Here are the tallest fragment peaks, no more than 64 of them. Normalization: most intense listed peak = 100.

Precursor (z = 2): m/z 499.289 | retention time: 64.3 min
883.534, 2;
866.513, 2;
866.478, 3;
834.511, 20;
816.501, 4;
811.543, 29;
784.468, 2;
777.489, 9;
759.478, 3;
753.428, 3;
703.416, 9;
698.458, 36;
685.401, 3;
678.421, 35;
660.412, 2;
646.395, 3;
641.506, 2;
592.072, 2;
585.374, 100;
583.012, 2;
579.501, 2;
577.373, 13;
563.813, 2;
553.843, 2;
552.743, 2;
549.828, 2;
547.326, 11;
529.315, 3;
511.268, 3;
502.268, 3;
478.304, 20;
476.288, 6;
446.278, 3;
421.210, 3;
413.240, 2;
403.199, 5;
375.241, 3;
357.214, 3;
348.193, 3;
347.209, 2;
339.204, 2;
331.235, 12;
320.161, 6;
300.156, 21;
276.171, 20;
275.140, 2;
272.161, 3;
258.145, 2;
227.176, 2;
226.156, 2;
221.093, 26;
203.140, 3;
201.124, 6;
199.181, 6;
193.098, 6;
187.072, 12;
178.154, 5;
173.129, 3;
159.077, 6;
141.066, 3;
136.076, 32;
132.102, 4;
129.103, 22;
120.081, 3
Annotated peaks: y1 +L 132.102 | y2 +A 203.140 | y3 +K 331.235 | y4 +F 478.304 | y5 +V 577.373 | y6 +T 678.421 | y7 +V 777.489 | y8 +G 834.511 | b2 +YG 221.093 | b3 +V 320.161 | b4 +T 421.210 | b8 866.478 | y6-H2O 660.412 | y7-H2O 759.478 | y8-H2O 816.501 | b4-H2O 403.199 | b5-H2O 502.268 | a2 193.098 | int(GVT) 258.145 | int(FKA) 347.209 | int(TVF) 348.193 | int(GVTV) 357.214 | int(VFK) 375.241 | int(VFKA) 446.278 | int(TVFK) 476.288 | immonium F 120.081 | immonium Y 136.076
Interpretation: YGVTVFKAL
Reliability: almost certain, 99%
Modified residues: none; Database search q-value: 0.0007; Taxon: Homo sapiens; Order not fixed by the main ion series: none

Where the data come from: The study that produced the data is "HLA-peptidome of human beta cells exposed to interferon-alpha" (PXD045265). Source organism: Homo sapiens. Immunopeptidomics of the human ECN90 beta-cell line, resting or exposed to interferon-alpha, to see how the cytokine changes the HLA class I peptide repertoire. Only interferon-alpha-treated runs are present in this subset, with biological replicates split into odd and even HPLC fractions. Experimental condition: strain: ECN90 beta-cell line; material: pancreatic beta cells; treatment: interferon-alpha; fraction: odd HPLC fractions pool. The samples were not digested with a protease. Instrument used: Q Exactive HF.